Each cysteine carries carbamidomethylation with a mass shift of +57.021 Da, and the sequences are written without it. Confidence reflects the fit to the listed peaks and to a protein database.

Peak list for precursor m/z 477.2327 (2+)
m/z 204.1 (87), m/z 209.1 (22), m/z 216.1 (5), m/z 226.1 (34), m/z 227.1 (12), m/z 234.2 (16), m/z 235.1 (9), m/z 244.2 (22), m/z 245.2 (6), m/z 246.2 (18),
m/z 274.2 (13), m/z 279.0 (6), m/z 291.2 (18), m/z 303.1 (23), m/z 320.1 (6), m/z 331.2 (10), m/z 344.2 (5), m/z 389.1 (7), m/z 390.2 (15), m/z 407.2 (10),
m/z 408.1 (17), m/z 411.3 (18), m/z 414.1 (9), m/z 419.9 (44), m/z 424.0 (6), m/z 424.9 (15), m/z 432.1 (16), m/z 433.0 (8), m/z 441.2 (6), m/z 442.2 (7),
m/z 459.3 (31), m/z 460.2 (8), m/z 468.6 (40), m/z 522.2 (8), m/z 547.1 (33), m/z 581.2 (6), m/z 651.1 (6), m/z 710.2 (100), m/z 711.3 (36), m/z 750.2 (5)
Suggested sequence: DKYDEVGK
Probability correct: 99%
Alternatives: none
Modifications: none | Formula: C41H64N10O16 | Theoretical neutral mass: 952.4502 Da | Precursor error: +0.7 ppm | Cleavages seen: 6 of 7 | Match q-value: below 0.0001 | Protein: Putative ATP-dependent helicase YeeB (yeeB, O34469) | Protein's organism: Bacillus subtilis | Precursor neutral mass: 952.451 Da | Residues the ladder does not order: G7-K8
Fragment matches: 204.1: y2 | 216.1: a2 | 226.1: b2-H2O | 244.2: b2 | 274.2: y5++ | 303.1: y3 | 389.1: b3-H2O | 390.2: b3-NH3 | 407.2: b3 | 414.1: y4-H2O | 419.9: y7++ | 432.1: y4 | 468.6: parent-H2O++ | 522.2: b4 | 547.1: y5 | 651.1: b5 | 710.2: y6 | 711.3: y6 13C | 750.2: b6

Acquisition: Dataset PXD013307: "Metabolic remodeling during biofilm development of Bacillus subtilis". The specimen is from Bacillus subtilis subsp. subtilis NCIB 3610 = ATCC 6051 = DSM 10. Sample details: strain: NCIB 3610; material: pellicle biofilm cells; time: 28 h. Proteins were subjected to digestion with trypsin. Fragmentation technique: HCD. Low-resolution MS/MS; allow 0.5 m/z on fragment masses.